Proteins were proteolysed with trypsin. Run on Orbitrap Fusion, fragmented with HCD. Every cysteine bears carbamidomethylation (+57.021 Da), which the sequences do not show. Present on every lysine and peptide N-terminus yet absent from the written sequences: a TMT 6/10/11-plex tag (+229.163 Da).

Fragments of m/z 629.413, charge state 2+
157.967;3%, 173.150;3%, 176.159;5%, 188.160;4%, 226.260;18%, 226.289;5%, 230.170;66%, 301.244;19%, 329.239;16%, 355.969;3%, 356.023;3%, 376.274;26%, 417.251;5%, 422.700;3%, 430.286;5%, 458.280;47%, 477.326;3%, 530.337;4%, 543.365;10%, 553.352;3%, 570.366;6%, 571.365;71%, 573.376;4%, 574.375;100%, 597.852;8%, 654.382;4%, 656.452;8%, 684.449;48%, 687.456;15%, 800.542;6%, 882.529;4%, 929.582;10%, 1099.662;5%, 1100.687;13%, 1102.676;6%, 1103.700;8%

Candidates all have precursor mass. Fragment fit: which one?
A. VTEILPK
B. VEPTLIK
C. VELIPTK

VELIPTK (C). Matched b and y ions stand at 4 for A, 5 for B and 10 for C.

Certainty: confident
Assigned peaks: {"230.170": "cleaved tag", "301.244": "a1", "329.239": "b1", "376.274": "y1", "430.286": "a2", "458.280": "b2", "477.326": "y2", "543.365": "a3", "553.352": "b3-H2O", "571.365": "b3", "574.375": "y3", "656.452": "a4", "684.449": "b4", "687.456": "y4", "800.542": "y5", "929.582": "y6"}